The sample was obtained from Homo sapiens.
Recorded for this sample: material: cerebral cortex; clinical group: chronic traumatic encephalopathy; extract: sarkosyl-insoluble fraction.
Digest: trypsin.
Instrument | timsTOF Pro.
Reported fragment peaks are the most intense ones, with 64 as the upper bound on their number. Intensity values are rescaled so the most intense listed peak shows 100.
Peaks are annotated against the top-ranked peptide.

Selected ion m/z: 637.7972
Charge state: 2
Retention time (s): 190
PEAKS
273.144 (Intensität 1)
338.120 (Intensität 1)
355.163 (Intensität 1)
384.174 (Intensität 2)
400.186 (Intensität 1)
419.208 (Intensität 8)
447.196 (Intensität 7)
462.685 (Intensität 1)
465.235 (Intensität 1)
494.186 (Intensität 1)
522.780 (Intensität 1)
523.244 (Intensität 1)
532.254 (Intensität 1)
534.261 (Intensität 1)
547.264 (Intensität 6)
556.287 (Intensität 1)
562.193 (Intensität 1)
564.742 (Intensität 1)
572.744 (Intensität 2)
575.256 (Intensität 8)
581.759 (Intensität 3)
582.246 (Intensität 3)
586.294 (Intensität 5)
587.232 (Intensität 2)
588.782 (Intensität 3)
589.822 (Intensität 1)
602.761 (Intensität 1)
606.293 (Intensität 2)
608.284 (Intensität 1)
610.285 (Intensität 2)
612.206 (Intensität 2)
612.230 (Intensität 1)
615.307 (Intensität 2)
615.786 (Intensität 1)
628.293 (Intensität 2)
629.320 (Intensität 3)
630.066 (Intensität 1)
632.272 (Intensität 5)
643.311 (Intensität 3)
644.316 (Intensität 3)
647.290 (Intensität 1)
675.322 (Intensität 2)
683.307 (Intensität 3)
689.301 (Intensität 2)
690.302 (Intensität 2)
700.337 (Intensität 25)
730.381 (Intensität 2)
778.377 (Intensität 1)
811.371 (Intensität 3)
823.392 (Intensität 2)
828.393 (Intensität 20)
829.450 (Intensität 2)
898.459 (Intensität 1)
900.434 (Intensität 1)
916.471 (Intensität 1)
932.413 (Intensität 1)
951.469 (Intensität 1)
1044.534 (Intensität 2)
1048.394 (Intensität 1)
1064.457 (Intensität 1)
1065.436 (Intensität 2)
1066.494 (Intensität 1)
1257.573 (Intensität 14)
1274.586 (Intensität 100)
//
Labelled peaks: 447.196: b_4; 547.264: a_5; 575.256: b_5; 586.294: y_5; 632.272: b_6; 643.311: y_6; 683.307: y_7-NH3; 689.301: b_7; 700.337: y_7; 811.371: y_8-NH3; 828.393: y_8; 1066.494: y_10; 1274.586: precursor
Leading candidate: [-17.0265]-QPTHQGGPAQDR 0.90
Theoretical neutral mass: 1273.5800 Da; Precursor mass error: -0.1 ppm; Explained intensity: 64%; Bonds covered: 5 of 11; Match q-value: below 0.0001; From protein: Superkiller complex protein 2 (SKIC2, Q15477); Protein positions: 540-551; Organism: Homo sapiens; Observed mass: 1273.580 Da; Residues whose order the peaks leave open: Q1-P2, T3-H4, P8-R12